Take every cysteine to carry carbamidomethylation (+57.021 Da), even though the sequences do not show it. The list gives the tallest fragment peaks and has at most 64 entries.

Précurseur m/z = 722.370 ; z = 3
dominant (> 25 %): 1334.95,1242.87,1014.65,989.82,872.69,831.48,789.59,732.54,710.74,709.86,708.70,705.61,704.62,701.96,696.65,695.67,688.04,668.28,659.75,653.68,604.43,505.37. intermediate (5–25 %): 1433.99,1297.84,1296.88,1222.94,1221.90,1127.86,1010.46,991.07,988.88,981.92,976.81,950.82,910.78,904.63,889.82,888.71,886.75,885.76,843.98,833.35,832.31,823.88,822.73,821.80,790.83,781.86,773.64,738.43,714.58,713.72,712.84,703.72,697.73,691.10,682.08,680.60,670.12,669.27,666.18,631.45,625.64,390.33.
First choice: IASQYLLTSDELVQVDDQK
Est. probability: 90%
Lower-ranked matches: n/a
Elemental formula: C94H153N23O35 | Monoisotopic mass: 2164.0899 Da | Intensity explained: 29% | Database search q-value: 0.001 | Measured neutral mass: 2164.088 Da | Residues whose order the peaks leave open: I1-A2, S3-L7, T8-L12, D17-Q18
Fragment ions: 390.33 y3, 505.37 y4, 604.43 y5, 732.54 y6, 831.48 y7, 991.07 y17++, 789.59 b7, 1334.95 b12, 668.28 b12++, 1433.99 b13, 781.86 b14++, 888.71 b16++, 1010.46 b18++, 872.69 b8-H2O, 708.70 b13-H2O++, 832.31 y7 M+1

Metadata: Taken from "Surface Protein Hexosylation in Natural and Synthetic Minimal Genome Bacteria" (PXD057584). Species listed for the study: Mycoplasmoides genitalium G37 and Mycoplasma mycoides subsp. capri str. GM12. Recorded for this sample: strain: JCVI-Syn3A; material: membrane-enriched cell fraction; genotype: synthetic minimal genome; medium: SP4 medium with 3 mg/mL maltose; time: stationary phase; extract: trypsin/Lys-C digest, C18 cleanup. Digestion protease: trypsin. The peptides were measured on LTQ Orbitrap Velos Pro. Fragment masses are of low resolution, good to about 0.5 m/z.